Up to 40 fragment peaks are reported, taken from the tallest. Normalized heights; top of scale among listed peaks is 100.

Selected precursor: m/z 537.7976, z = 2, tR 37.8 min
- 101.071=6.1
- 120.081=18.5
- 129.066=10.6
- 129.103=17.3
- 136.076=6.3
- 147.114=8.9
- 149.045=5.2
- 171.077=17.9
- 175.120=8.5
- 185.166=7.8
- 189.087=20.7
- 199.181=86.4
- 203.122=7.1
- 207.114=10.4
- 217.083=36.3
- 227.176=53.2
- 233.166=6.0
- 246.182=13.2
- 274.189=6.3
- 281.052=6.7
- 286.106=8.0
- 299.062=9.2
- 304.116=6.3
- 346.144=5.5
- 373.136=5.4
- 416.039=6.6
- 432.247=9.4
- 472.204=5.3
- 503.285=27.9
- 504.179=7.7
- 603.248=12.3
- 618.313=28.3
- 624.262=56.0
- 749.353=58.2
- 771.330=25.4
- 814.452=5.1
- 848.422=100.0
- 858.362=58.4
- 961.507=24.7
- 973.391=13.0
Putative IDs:
1) ILVMDAGEVK: 90%
2) IIVMDAGEVK: 10%
Chemical formula: C47H83N11O15S | Theoretical neutral mass: 1073.5791 Da | Precursor error: +1.5 ppm | Intensity explained: 55% | Observed mass: 1073.581 Da
Peak assignments, taking the likeliest candidate:
internal AG-CO	101.071
internal AG	129.066
y1-H2O	129.103
y1	147.114
a2	199.181
b2	227.176
y2	246.182
internal VMD	346.144
internal DAGE	373.136
y4	432.247
y5	503.285
y6	618.313
y7	749.353
y8	848.422
y9	961.507

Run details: Source species: Saccharomyces cerevisiae. The sample: material: mitochondria; method: Orbitrap Exploris 480, DDA positive mode. Digestion of the proteins employed trypsin.